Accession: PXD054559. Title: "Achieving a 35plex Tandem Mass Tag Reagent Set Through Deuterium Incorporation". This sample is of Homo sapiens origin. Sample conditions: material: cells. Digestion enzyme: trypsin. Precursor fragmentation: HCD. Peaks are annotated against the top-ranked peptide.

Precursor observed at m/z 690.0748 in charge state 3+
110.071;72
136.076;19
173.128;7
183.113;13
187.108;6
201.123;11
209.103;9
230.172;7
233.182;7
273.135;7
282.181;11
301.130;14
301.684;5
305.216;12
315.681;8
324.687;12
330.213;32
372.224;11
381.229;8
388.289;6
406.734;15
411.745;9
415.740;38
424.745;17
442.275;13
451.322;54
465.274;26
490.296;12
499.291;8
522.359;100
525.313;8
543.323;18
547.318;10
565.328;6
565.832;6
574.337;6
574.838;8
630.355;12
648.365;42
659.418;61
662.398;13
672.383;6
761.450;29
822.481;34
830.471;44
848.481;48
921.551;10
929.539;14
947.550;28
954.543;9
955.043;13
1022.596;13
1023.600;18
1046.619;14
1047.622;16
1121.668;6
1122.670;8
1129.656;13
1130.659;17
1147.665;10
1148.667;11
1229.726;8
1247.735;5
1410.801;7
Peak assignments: 451.32 (y1 +K[TMTpro]), 522.36 (y2 +A), 659.42 (y3 +H), 330.21 (y3++), 822.48 (y4 +Y), 411.75 (y4++), 921.55 (y5 +V), 1022.60 (y6 +T), 1121.67 (y7 +V), 490.30 (b2 +[TMTpro]-GQ), 547.32 (b3 +G), 648.37 (b4 +T), 761.45 (b5 +L), 848.48 (b6 +S), 947.55 (b7 +V), 1046.62 (b8 +V), 1147.67 (b9 +T), 630.36 (b4-H2O), 830.47 (b6-H2O), 929.54 (b7-H2O), 1129.66 (b9-H2O), 173.13 (int LS-CO), 183.11 (int LS-H2O), 187.11 (int SV), 201.12 (int LS), 209.10 (int HA), 273.14 (int YH-CO), 301.13 (int YH), 110.07 (immonium H), 136.08 (immonium Y), 305.22 (tag ion), 1047.62 (b8 isotope), 1122.67 (y7 isotope), 1130.66 (b9-H2O isotope), 1148.67 (b9 isotope)
Peptide candidates:
  [TMTpro]-GQGTLSVVTVYHAK[TMTpro]: secure, 99%
Chemical formula: C81[13C]14H156N20[15N]4O26 | Error: +2.5 ppm | Explained intensity: 72% | Bonds covered: 12 of 13 | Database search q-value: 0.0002 | From protein: Complement C3 (C3, Q2UVX4) | Protein positions: 1337-1350